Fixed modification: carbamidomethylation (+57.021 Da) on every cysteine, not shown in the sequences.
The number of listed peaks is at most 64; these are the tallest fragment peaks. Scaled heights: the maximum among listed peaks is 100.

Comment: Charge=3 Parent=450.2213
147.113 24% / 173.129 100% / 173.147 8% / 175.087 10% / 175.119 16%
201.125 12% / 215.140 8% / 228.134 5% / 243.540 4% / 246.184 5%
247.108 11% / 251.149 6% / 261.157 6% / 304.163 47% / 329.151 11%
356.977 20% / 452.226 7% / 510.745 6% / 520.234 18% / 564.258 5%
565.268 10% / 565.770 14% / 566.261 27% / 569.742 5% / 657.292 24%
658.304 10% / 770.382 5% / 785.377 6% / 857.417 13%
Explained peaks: y1 at 175.119 | y2 at 304.163 | y4 at 520.234 | y5 at 657.292 | y5++ at 329.151 | y6 at 770.382 | y7 at 857.417 | y8++ at 510.745 | b2 at 201.125 | y9-H2O++ at 565.770 | y9-NH3++ at 566.261 | a2 at 173.129 | internal-LH at 251.149
Call: SIQYSLHTDER (prob. 99%)
Modifications: none | Chemical formula: C57H89N17O21 | Cleavages seen: 8 of 10 | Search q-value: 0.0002 | Order not fixed by the main ion series: S1-I2, T8-D9

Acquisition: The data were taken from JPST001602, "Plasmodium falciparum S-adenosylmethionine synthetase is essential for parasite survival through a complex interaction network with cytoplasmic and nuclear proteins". The sample was digested using trypsin. Acquired with HCD fragmentation.